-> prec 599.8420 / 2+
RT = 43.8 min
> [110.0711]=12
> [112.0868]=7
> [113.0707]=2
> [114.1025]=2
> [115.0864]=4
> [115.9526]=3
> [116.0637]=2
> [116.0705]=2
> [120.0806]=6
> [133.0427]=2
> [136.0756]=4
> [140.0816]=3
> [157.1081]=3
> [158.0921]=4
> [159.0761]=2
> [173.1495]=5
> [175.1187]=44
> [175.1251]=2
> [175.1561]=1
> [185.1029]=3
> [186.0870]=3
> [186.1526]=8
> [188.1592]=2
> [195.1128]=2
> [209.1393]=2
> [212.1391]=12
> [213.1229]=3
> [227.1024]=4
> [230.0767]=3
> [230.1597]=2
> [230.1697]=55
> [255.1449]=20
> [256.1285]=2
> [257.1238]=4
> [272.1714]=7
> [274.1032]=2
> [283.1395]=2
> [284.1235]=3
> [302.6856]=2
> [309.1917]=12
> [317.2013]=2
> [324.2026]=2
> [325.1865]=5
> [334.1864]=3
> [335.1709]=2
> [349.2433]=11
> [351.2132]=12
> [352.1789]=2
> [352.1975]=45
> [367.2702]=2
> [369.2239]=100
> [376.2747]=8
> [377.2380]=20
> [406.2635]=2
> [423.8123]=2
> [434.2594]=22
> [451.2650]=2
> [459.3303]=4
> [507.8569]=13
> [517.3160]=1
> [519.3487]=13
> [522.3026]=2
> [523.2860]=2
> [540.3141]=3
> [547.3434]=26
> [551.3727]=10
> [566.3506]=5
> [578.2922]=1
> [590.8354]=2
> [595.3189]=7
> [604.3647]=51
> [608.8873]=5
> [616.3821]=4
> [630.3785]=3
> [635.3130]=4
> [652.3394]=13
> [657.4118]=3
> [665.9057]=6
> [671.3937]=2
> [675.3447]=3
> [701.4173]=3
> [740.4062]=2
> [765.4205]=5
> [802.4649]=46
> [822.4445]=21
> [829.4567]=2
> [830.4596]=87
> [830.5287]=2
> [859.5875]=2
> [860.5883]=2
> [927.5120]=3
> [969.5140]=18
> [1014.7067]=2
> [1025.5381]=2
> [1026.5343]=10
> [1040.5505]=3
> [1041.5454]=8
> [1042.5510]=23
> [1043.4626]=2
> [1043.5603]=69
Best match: (+229.16)-FGLGPEPPR
Confidence: 99%
Molecular formula: C53[13C]4H88N13[15N]O14 | Calculated monoisotopic mass: 1197.6709 Da | Explained intensity: 66% | Bond coverage: 8 of 8 | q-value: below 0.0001 | Protein match: Acyl-coenzyme A diphosphatase NUDT19 (Nudt19, P11930) | Position in protein: 74-82 | Organism: Mus musculus | Precursor neutral mass: 1197.669 Da | Residues the ladder does not order: none
Ion assignments:
112.0868 R-NH3 immonium
120.0806 F immonium
157.1081 y1-H2O
158.0921 y1-NH3
175.1187 y1
195.1128 int PP
227.1024 int PE
230.1697 cleaved tag
255.1449 y2-NH3
272.1714 y2
284.1235 int GPE
325.1865 int GLGP
349.2433 a1
351.2132 y3-H2O
352.1975 y3-NH3
369.2239 y3
377.2380 b1
406.2635 a2
434.2594 b2
519.3487 a3
547.3434 b3
578.2922 y5-NH3
590.8354 precursor-H2O²⁺
595.3189 y5
604.3647 b4
635.3130 y6-NH3
652.3394 y6
701.4173 b5
765.4205 y7
802.4649 a6
822.4445 y8
830.4596 b6
927.5120 b7

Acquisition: The sample was obtained from Mus musculus. The sample: strain: C57BL/6N; sex: male and female mixed in TMT set. The digest was prepared with trypsin. Spectra from Orbitrap Exploris 240, fragmentation method HCD.